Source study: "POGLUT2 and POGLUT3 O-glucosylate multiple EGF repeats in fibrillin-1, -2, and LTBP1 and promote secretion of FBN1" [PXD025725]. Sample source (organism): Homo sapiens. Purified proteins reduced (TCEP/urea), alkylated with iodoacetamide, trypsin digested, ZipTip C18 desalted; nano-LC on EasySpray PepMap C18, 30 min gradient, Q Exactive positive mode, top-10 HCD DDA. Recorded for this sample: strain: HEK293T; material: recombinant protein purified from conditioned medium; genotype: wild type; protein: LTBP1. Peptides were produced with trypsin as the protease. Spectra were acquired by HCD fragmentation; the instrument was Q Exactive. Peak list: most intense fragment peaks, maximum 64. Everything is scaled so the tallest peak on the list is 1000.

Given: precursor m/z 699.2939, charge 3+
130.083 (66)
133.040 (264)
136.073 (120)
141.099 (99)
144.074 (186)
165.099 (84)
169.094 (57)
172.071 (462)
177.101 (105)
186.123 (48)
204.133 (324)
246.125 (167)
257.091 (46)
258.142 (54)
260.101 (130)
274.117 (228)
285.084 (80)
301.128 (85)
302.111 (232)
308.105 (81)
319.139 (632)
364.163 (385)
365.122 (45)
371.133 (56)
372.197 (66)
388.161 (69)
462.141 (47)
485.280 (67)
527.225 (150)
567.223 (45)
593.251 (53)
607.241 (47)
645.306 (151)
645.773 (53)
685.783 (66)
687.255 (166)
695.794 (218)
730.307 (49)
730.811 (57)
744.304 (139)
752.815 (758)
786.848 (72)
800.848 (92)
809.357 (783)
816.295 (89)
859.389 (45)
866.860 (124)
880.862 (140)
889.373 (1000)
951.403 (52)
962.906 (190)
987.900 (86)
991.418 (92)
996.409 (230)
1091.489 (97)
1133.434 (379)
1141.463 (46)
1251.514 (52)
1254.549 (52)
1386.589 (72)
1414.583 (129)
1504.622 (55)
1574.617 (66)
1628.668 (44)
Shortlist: not identified